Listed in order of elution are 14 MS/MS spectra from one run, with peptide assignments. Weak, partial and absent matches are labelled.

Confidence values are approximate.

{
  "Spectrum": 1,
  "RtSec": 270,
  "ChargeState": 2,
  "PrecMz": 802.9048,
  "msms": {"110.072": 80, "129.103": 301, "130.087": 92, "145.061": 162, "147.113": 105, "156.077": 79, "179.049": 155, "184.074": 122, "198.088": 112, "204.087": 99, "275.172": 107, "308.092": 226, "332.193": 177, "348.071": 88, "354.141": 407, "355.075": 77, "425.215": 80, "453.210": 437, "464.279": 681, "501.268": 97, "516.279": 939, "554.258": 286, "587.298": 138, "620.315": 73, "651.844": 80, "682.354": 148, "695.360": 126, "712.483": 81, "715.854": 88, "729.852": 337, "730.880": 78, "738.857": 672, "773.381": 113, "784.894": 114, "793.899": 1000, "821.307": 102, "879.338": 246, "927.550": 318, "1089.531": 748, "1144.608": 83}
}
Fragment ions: 147.11 y1 | 275.17 y3 | 332.19 y4 | 516.28 y6 | 773.38 y9 | 1144.61 y12 | 651.84 y14++ | 695.36 y15++ | 730.88 y16++ | 145.06 b2 | 1089.53 b12 | 729.85 b17++ | 129.10 y1-H2O | 130.09 y1-NH3 | 198.09 b3-H2O | 793.90 p-H2O++
Peptide: GSASSASKRGAEPSGGAK
Match confidence: 99%
Alternatives: none close

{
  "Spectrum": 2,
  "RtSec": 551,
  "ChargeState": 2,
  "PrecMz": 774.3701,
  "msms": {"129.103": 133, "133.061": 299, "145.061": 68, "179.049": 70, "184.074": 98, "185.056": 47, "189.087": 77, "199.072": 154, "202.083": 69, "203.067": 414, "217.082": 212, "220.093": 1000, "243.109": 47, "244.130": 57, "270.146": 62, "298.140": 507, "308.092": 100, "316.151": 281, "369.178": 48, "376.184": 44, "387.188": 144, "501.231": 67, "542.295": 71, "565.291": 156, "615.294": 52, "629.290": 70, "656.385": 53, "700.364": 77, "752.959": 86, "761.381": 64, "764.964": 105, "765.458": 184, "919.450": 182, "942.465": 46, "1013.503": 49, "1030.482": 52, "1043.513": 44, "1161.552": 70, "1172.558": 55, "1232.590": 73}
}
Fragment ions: 133.06 y1 | 220.09 y2 | 376.18 y4 | 761.38 y7 | 919.45 y9 | 1161.55 y11 | 1232.59 y12 | 217.08 b2 | 316.15 b3 | 387.19 b4 | 501.23 b5 | 629.29 b6 | 1043.51 b10 | 1172.56 b11 | 615.29 b12++ | 202.08 y2-H2O | 203.07 y2-NH3 | 1030.48 y10-NH3 | 199.07 b2-H2O | 298.14 b3-H2O | 369.18 b4-H2O | 189.09 a2 | 243.11 int(NQ) | 244.13 int(GVS)
Peptide: DTVANQGTKQEGVSN
Match confidence: 99%
Alternatives: none close

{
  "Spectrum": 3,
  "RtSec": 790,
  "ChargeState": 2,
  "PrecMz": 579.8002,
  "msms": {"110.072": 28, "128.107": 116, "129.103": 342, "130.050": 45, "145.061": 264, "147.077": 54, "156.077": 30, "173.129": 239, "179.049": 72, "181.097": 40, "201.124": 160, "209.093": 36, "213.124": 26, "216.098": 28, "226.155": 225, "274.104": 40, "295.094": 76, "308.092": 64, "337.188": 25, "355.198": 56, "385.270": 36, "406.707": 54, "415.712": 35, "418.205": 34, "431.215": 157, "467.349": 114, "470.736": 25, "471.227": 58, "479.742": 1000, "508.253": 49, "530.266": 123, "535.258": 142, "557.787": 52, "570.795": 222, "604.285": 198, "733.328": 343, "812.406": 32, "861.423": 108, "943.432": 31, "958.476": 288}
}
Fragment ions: 147.08 y1 | 418.21 y3 | 604.29 y4 | 733.33 y5 | 861.42 y6 | 431.22 y6++ | 958.48 y7 | 479.74 y7++ | 530.27 y8++ | 201.12 b2 | 130.05 y1-NH3 | 470.74 y7-H2O++ | 471.23 y7-NH3++ | 173.13 a2 | 570.80 p-H2O++ | 226.16 int(PK) | 337.19 int(PKE-H2O) | 355.20 int(PKE) | 812.41 int(PKEWRD)
Peptide: VTPKEWRDQ
Match confidence: 99%
Alternatives: none close

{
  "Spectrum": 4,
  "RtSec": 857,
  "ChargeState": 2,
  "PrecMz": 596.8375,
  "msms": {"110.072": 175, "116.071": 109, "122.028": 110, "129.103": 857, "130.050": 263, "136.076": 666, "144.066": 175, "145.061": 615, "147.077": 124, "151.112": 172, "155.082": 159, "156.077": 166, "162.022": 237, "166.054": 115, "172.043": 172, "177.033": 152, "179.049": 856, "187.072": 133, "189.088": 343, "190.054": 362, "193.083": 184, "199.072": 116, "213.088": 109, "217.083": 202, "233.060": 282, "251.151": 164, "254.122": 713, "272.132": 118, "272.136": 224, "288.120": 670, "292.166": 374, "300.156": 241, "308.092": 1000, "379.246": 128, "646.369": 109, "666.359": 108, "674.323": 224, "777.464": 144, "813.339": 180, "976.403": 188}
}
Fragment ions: 288.12 y3 | 666.36 y6 | 187.07 b2 | 300.16 b3 | 777.46 b7 | 646.37 b6-H2O | 110.07 H immonium
Peptide: GELVKHLKPGD
Match confidence: 90%
Alternatives: none close

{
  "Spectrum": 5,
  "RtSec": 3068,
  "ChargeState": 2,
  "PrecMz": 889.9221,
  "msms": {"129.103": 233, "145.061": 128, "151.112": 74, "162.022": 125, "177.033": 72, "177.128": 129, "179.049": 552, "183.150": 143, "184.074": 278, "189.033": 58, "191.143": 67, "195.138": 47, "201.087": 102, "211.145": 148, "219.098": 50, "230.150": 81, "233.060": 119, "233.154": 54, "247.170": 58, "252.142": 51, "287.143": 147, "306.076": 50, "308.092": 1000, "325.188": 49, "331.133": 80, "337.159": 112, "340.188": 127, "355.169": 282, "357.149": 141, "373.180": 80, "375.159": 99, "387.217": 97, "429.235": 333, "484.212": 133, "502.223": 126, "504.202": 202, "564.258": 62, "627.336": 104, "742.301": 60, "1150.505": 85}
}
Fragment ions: 219.10 y2 | 429.24 y4 | 627.34 y6 | 201.09 y2-H2O | 325.19 b3-H2O
Peptide: [+42.0106]-ATKCTKCGPGYPTPLEA
Match confidence: 60%
Alternatives: none close

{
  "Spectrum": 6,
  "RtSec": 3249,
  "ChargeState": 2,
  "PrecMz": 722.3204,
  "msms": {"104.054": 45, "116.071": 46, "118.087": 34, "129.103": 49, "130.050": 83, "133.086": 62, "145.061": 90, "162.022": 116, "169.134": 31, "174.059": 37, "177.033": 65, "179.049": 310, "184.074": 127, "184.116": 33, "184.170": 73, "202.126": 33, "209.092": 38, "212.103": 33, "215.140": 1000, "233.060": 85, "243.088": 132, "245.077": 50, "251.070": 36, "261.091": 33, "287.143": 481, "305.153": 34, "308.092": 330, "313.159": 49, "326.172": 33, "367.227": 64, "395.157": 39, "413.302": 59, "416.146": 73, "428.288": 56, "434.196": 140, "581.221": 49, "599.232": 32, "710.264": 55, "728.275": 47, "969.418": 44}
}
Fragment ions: 118.09 y1 | 215.14 y2 | 599.23 b6 | 728.28 b7 | 969.42 b9 | 326.17 y3-H2O | 209.09 b2-H2O | 395.16 b4-H2O | 581.22 b6-H2O | 710.26 b7-H2O | 104.05 M immonium
Peptide: EPADGEELQMEPV
Match confidence: 90%
Alternatives: none close

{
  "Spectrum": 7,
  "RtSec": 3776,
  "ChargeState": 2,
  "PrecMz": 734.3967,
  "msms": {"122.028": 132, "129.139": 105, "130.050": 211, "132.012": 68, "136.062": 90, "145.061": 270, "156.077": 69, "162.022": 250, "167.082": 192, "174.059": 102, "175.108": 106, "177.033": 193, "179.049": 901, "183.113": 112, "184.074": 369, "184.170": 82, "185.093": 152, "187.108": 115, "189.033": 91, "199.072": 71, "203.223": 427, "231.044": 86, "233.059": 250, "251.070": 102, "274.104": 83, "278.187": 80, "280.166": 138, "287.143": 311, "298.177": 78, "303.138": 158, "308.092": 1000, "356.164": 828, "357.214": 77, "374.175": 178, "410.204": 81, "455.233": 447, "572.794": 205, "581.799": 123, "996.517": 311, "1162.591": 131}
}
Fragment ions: 175.11 y2 | 185.09 b2 | 410.20 b5 | 996.52 b11 | 357.21 y4-H2O | 167.08 b2-H2O | 1162.59 b13-H2O
Peptide: SPPAGPPPPPTPSLVG
Match confidence: 90%
Alternatives: none close

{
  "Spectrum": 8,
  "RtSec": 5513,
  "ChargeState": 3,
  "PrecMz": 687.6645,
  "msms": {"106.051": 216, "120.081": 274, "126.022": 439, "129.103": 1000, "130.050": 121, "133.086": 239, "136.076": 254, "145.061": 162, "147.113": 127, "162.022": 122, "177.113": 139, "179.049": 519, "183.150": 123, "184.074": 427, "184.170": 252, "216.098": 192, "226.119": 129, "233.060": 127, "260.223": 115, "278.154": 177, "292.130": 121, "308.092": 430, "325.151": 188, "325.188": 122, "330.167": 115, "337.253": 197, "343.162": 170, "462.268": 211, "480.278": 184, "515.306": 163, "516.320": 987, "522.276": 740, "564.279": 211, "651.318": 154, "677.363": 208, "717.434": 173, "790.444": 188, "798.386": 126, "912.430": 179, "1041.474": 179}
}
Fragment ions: 147.11 y1 | 278.15 y2 | 522.28 y4 | 651.32 y5 | 798.39 y6 | 912.43 y7 | 1041.47 y8 | 145.06 b2 | 564.28 b5 | 677.36 b6 | 129.10 y1-H2O | 120.08 F immonium | 136.08 Y immonium
Peptide: SGKYQLQSQENFEPFMK
Match confidence: 99%
Alternatives: none close

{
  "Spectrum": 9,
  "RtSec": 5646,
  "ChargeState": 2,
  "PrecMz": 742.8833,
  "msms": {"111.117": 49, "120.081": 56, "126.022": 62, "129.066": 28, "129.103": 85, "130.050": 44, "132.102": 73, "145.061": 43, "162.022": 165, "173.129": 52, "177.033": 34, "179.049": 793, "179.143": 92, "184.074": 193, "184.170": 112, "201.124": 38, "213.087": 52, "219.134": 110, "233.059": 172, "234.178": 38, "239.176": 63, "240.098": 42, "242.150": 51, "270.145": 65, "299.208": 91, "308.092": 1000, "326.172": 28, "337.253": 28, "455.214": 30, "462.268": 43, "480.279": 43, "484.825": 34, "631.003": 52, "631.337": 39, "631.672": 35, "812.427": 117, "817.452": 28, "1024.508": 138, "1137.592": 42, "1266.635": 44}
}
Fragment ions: 132.10 y1 | 219.13 y2 | 270.15 b3 | 812.43 b8 | 1024.51 b10 | 1137.59 b11 | 1266.64 b12 | 201.12 y2-H2O | 242.15 a3
Peptide: [+42.0106]-AGVLSRDAPDIESI
Match confidence: 90%
Alternatives: none close

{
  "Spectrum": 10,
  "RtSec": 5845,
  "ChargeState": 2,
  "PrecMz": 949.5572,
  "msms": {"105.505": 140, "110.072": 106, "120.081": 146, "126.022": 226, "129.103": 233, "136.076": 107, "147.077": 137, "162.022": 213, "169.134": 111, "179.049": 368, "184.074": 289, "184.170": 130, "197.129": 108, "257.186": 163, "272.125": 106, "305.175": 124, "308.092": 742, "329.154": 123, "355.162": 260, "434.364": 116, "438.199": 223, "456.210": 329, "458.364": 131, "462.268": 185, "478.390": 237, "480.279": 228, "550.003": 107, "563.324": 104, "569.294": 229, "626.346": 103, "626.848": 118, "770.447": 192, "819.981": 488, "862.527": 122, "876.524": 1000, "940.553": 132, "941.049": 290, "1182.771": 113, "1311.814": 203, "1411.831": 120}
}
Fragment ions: 147.08 y1 | 1182.77 y10 | 1311.81 y11 | 272.13 b3 | 1411.83 b13 | 770.45 b14++ | 819.98 b15++ | 876.52 b16++ | 355.16 b4-H2O | 456.21 b5-H2O | 569.29 b6-H2O | 940.55 p-H2O++ | 941.05 p-NH3++
Peptide: [+42.0106]-AGTTTIEAVKRKIQVLQ
Match confidence: 90%
Alternatives: none close

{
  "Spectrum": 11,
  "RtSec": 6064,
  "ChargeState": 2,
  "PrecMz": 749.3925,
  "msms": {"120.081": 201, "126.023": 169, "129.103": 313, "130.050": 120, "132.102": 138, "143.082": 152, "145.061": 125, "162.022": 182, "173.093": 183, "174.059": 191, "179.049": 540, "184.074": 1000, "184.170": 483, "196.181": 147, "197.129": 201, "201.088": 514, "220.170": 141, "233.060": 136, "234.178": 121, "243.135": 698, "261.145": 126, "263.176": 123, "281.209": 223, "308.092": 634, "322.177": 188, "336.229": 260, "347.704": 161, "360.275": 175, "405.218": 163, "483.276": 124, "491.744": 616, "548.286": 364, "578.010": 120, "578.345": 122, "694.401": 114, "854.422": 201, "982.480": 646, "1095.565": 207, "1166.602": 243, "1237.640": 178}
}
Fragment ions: 132.10 y1 | 261.15 y2 | 174.06 b1 | 854.42 b7 | 982.48 b8 | 491.74 b8++ | 1095.57 b9 | 548.29 b9++ | 1166.60 b10 | 1237.64 b11 | 243.14 y2-H2O | 694.40 int(PLRAQQ)
Peptide: [+42.0106]-MDPLRAQQLAAEL
Match confidence: 99%
Alternatives: none close

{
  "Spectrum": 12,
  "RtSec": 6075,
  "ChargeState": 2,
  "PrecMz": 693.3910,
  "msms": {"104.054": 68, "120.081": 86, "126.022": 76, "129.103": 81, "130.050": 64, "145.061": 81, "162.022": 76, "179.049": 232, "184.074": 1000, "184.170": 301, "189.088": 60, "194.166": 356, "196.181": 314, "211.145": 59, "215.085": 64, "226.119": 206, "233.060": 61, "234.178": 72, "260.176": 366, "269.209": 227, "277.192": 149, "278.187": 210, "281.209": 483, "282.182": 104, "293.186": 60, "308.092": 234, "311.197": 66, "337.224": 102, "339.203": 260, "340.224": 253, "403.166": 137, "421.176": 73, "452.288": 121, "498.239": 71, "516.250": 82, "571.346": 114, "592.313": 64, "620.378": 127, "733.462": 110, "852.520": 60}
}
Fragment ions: 571.35 y5 | 852.52 y8 | 189.09 b2 | 421.18 b4 | 403.17 b4-H2O | 516.25 b5-H2O | 104.05 M immonium
Peptide: STMTLPLAPQLIT
Match confidence: 90%
Alternatives: none close

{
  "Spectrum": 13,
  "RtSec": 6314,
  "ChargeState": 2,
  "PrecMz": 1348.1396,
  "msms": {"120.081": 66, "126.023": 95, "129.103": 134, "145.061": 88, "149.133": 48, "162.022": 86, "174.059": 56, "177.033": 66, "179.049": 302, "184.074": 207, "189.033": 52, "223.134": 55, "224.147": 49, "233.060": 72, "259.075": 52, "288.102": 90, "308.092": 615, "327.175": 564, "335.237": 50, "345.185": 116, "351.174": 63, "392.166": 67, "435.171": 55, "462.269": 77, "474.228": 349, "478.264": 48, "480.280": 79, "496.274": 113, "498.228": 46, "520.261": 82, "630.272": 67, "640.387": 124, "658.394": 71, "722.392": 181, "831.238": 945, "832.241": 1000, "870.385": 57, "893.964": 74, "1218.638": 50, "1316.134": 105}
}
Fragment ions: 722.39 y6 | 174.06 b1 | 288.10 b2 | 435.17 b3 | 870.39 b7 | 658.39 y6-CH4SO | 1316.13 p-CH4SO++ | 120.08 F immonium
Peptide: [+42.0106]-MNFSGKYQLQSQENFEPFM[+15.9949]KAI
Match confidence: 90%
Alternatives: none close

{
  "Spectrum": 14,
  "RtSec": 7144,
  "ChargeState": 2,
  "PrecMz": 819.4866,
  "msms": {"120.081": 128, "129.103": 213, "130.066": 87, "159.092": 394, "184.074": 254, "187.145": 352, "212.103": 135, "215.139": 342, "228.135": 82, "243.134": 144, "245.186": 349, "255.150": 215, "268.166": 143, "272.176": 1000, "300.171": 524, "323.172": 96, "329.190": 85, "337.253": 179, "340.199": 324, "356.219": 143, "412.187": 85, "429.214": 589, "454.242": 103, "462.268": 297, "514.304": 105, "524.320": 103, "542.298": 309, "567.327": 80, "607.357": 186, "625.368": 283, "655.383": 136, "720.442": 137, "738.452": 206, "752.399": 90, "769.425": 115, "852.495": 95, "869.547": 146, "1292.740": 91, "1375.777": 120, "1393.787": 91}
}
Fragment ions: 245.19 y2 | 869.55 y8 | 300.17 b2 | 429.21 b3 | 542.30 b4 | 655.38 b5 | 769.43 b6 | 1292.74 b11 | 1393.79 b12 | 752.40 b6-NH3 | 1375.78 b12-H2O | 272.18 a2 | 514.30 a4 | 187.15 int(TI-CO) | 212.10 int(NP) | 215.14 int(TI) | 228.14 int(LN) | 243.13 int(IE) | 340.20 int(PNK) | 356.22 int(IEI) | 454.24 int(NPNK) | 524.32 int(PNKIA) | 625.37 int(PNKIAT) | 159.09 W immonium
Peptide: WIEILNPNKIATII
Match confidence: 99%
Alternatives: none close

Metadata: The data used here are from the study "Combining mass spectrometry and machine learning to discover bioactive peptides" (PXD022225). Origin (species): Mus musculus. Sample details: material: liver; strain: C57BL/KS; genotype: Lepr db/+; health: lean control; time: age 15 weeks. Proteolytic digestion was not part of the sample preparation. Fragmentation | HCD.